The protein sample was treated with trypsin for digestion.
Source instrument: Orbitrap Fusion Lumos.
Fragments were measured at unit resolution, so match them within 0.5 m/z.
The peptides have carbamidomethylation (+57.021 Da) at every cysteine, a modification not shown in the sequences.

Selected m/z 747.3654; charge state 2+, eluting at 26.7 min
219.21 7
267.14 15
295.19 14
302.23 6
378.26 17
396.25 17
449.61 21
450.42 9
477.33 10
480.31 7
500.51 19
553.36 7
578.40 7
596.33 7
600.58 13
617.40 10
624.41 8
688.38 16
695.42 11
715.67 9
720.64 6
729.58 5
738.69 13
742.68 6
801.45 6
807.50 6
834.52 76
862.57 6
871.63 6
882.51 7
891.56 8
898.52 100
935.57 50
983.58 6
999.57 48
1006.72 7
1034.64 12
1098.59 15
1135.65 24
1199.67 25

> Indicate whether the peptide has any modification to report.
Yes, specifically oxidation on M11.

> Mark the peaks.
480.31: y4+
617.40: y5+
688.38: y6+
801.45: y7+
898.52: y8+
999.57: y9+
500.51: y9++
1098.59: y10+
1199.67: y11+
600.58: y11++
295.19: b2+
396.25: b3+
596.33: b5+
378.26: b3-H2O+
477.33: b4-H2O+
578.40: b5-H2O+
267.14: a2+
738.69: p-H2O++

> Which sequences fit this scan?
YMTVTPIAHTM[Oxidation]GR
Confidence: 99%

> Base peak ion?
m/z 898.52 corresponds to y8+, i.e. the last 8 residues (PIAHTMGR), charge 1+.